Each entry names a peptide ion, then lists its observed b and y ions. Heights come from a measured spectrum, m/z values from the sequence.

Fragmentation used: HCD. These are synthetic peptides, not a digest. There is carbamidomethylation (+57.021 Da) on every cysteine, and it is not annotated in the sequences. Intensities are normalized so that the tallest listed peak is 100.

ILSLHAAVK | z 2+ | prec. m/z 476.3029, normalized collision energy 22
147.113	5	y(1)
227.175	34	b(2)
246.181	2	y(2)
314.207	5	b(3)
317.218	2	y(3)
363.219	24	y(7)^2
388.255	4	y(4)
419.761	28	y(8)^2
525.314	10	y(5)
564.350	2	b(5)
638.398	7	y(6)
706.425	3	b(7)
725.430	100	y(7)
805.493	6	b(8)
838.515	13	y(8)

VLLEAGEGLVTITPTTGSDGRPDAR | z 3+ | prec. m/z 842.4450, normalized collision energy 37
175.119	10	y(1)
213.160	55	b(2)
246.156	100	y(2)
326.244	9	b(3)
336.183	5	y(6)^2
455.286	4	b(4)
458.236	9	y(4)
516.247	2	y(10)^2
615.297	12	y(12)^2
665.821	10	y(13)^2
671.358	22	y(6)
722.363	5	y(14)^2
769.409	2	b(8)
772.887	14	y(15)^2
822.421	13	y(16)^2
878.963	3	y(17)^2
907.474	13	y(18)^2
930.439	1	y(9)
971.995	2	y(19)^2
1000.506	11	y(20)^2
1036.024	11	y(21)^2
1100.546	7	y(22)^2
1157.088	4	y(23)^2
1229.587	5	y(12)
1330.635	2	y(13)

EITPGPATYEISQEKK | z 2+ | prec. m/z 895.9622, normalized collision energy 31
147.113	10	y(1)
243.134	26	b(2)
275.208	13	y(2)
344.182	6	b(3)
404.250	5	y(3)
532.309	3	y(4)
563.293	3	y(9)^2
598.812	2	y(10)^2
619.341	20	y(5)
647.338	31	y(11)^2
675.849	22	y(12)^2
724.375	100	y(13)^2
732.425	14	y(6)
774.899	23	y(14)^2
861.468	15	y(7)
930.457	1	b(9)
1024.531	23	y(8)
1125.579	24	y(9)
1196.616	8	y(10)
1293.668	17	y(11)
1350.690	19	y(12)
1447.743	38	y(13)
1548.790	2	y(14)

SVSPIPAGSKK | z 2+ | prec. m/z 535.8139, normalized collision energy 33
147.113	2	y(1)
187.108	28	b(2)
274.140	8	b(3)
275.208	2	y(2)
294.179	7	y(6)^2
350.721	2	y(7)^2
362.240	1	y(3)
371.193	2	b(4)
399.248	5	y(8)^2
419.261	5	y(4)
442.764	10	y(9)^2
490.298	4	y(5)
587.351	100	y(6)
700.435	8	y(7)
797.488	23	y(8)
884.520	24	y(9)

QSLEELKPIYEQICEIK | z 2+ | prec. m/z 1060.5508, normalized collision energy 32
147.113	7	y(1)
216.098	10	b(2)
260.197	10	y(2)
329.182	9	b(3)
389.239	3	y(3)
458.225	9	b(4)
549.270	21	y(4)
587.267	14	b(5)
646.831	2	y(10)^2
662.354	8	y(5)
700.351	7	b(6)
710.879	5	y(11)^2
729.877	5	b(12)^2
786.419	2	b(13)^2
790.413	6	y(6)
828.446	3	b(7)
831.942	1	y(13)^2
896.464	2	y(14)^2
919.455	7	y(7)
953.006	1	y(15)^2
996.522	2	y(16)^2
1038.583	1	b(9)
1082.519	11	y(8)
1195.603	3	y(9)
1201.646	2	b(10)
1292.656	100	y(10)
1330.689	2	b(11)
1420.750	19	y(11)
1458.747	2	b(12)
1533.834	9	y(12)
1571.832	2	b(13)
1662.877	4	y(13)
1791.920	2	y(14)
1860.905	2	b(15)

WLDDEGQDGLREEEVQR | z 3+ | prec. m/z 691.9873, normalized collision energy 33
175.119	6	y(1)
300.171	6	b(2)
303.178	1	y(2)
402.246	4	y(3)
415.198	1	b(3)
473.241	1	y(7)^2
531.289	3	y(4)
558.294	41	y(9)^2
615.807	5	y(10)^2
660.331	2	y(5)
679.837	4	y(11)^2
708.347	34	y(12)^2
772.869	29	y(13)^2
789.374	2	y(6)
830.382	31	y(14)^2
887.896	100	y(15)^2
944.438	36	y(16)^2
950.421	1	b(16)^2